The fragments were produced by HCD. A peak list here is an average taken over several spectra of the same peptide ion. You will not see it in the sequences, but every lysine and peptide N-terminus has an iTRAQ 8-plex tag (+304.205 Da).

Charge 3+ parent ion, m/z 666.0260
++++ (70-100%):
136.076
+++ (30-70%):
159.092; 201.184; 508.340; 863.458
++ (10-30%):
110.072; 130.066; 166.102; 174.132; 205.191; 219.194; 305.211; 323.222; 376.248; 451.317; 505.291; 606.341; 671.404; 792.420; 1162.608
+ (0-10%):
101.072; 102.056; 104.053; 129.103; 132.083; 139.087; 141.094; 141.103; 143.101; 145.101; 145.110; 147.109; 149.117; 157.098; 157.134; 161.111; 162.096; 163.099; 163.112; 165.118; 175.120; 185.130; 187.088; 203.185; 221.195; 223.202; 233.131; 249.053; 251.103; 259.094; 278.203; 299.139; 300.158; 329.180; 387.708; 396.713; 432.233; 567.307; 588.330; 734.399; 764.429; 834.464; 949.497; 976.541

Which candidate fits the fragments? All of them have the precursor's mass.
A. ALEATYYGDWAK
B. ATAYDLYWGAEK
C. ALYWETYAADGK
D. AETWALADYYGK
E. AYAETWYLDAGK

Option D, AETWALADYYGK. Series b and y, matched ions: 2 for A, 2 for B, 3 for C, 13 for D and 3 for E.

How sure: very high
Peak annotations: y1 451.317 | y2 508.340 | y3 671.404 | y4 834.464 | y5 949.497 | y7++ 567.307 | b1 376.248 | b2 505.291 | b3 606.341 | b4 792.420 | b5 863.458 | b6 976.541 | b8 1162.608 | b3-H2O 588.330 | a4 764.429 | internal AL-CO 157.134 | internal AL 185.130 | internal LAD 300.158 | immonium E 102.056 | immonium Y 136.076 | immonium W 159.092 | whole tag 305.211